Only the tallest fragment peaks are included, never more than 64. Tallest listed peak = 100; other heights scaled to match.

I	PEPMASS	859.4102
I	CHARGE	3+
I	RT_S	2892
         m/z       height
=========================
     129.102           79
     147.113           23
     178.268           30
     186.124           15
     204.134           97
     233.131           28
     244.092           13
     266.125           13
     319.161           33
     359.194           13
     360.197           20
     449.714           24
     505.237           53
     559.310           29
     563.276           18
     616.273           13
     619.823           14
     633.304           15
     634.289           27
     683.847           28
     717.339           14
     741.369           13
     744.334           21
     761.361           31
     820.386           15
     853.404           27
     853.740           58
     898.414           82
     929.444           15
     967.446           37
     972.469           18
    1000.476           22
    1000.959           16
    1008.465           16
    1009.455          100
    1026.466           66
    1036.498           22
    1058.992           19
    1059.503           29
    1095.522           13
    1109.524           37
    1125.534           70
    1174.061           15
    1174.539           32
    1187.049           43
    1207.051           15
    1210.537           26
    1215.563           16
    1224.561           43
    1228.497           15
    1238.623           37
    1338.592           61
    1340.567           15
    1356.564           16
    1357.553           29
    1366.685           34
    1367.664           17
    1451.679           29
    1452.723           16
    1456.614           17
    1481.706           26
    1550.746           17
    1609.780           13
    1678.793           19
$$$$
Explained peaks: y1 +K (147.113) | y2 +G (204.134) | y3 +D (319.161) | y4 +W (505.237) | y5 +Q (633.304) | y6 +Q (761.361) | y7 +H (898.414) | y7^2 (449.714) | y8 +Q (1026.466) | y9 +V (1125.534) | y9^2 (563.276) | y10 +L (1238.623) | y10^2 (619.823) | y12 +GA (1366.685) | y12^2 (683.847) | y13 +D (1481.706) | y13^2 (741.369) | y14 +Q (1609.780) | y16^2 +TF (929.444) | y17^2 +C(+57.02) (1009.455) | y18^2 +V (1058.992) | y19^2 +T (1109.524) | y20^2 +E (1174.061) | y21^2 +T (1224.561) | b3 +KTE (359.194) | b5 +TV (559.310) | b7 +C(+57.02)T (820.386) | b8 +F (967.446) | b9 +Q (1095.522) | b10 +D (1210.537) | b11^2 +G (634.289) | b12 +A (1338.592) | b13 +L (1451.679) | b14 +V (1550.746) | b15 +Q (1678.793) | b17^2 +HQ (972.469) | b18^2 +Q (1036.498) | b20^2 +WD (1187.049) | b21^2 +G (1215.563) | y1-18 (129.102) | y2-18 (186.124) | y5-17 (616.273) | y6-17 (744.334) | y8-18 (1008.465) | y17-18^2 (1000.476) | y17-17^2 (1000.959) | b13-18^2 (717.339) | b21-17^2 (1207.051) | parent-18^3 (853.404) | parent-17^3 (853.740) | internal QD (244.092) | internal QH (266.125) | y18^2 M+1 (1059.503)
Top hit: KTETVC(+57.02)TFQDGALVQHQQWDGK - 99%
Chemical formula: C111H170N32O37S
Backbone bonds with an ion: 21 of 21
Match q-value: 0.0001
From protein: Fatty acid-binding protein 5 (Fabp5, Q05816)
Protein positions: 82-103
Protein's organism: Mus musculus
Observed mass: 2575.209 Da

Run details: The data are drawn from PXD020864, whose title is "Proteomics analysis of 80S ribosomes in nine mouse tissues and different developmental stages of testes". The sample material stems from Mus musculus. Experimental condition: material: brain; time: adult; extract: 80S ribosome (monosome) proteins. The peptides result from digestion with trypsin. Recorded with HCD fragmentation (instrument: Orbitrap Fusion Lumos).